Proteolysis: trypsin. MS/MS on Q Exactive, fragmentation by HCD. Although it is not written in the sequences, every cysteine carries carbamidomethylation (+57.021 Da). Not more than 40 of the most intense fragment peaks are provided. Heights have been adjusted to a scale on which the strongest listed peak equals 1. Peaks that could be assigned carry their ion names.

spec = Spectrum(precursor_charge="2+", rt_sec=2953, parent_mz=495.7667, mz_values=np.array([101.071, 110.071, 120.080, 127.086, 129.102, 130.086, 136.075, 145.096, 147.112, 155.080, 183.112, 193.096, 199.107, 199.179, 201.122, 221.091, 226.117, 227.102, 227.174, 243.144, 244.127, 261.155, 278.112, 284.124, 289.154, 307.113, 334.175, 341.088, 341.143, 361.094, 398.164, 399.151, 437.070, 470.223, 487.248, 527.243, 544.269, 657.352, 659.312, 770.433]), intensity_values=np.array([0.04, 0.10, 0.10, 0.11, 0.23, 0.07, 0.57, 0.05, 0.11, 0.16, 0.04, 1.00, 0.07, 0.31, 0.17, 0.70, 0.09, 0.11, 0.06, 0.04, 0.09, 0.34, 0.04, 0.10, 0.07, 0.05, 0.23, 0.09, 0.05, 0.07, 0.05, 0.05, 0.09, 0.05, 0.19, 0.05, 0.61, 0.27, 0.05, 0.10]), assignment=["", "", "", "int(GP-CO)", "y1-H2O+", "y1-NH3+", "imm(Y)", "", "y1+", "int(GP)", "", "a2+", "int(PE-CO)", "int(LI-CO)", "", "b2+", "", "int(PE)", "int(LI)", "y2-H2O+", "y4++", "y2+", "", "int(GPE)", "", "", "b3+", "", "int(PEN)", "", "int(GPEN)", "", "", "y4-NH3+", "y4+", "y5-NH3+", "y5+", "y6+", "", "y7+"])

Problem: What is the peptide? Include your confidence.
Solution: GYLIGPENK
Estimated probability: 0.99

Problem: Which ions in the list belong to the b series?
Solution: b2 and b3.